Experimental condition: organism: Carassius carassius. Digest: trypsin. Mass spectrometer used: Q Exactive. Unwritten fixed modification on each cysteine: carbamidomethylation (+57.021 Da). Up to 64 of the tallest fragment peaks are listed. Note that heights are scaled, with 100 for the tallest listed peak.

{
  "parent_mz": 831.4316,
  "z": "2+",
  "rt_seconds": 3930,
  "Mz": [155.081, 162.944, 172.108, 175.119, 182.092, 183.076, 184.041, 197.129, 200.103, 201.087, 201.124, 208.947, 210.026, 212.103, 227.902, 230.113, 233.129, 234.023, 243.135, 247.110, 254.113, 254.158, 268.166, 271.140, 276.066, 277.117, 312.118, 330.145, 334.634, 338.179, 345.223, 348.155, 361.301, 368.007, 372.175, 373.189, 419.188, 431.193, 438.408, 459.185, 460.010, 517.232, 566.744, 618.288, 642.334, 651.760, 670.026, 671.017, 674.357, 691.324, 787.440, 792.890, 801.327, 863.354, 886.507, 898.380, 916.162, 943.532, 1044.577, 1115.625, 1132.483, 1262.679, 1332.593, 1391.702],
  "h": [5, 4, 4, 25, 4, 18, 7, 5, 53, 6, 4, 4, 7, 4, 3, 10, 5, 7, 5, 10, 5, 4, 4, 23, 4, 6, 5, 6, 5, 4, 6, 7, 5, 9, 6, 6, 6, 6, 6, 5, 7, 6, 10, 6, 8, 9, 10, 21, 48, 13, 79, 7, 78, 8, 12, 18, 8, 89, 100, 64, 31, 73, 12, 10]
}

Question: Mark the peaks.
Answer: y1 175.12, y3 345.22, y6 674.36, y7 787.44, y8 886.51, y9 943.53, y10 1044.58, y11 1115.63, y12 1262.68, b2 200.10, b3 271.14, b6 618.29, b2-H2O 182.09, b2-NH3 183.08, b3-NH3 254.11, a2 172.11, internal-AE 201.09, internal-LS 201.12, internal-ATG-H2O 212.10, internal-ATG 230.11, internal-EF 277.12, internal-AEF-H2O 330.15, internal-AEF 348.16

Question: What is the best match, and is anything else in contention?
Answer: AQAEFATGVLSNQAVR
Conf.: almost certain, 99%

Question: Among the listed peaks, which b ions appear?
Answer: b2, b3 and b6.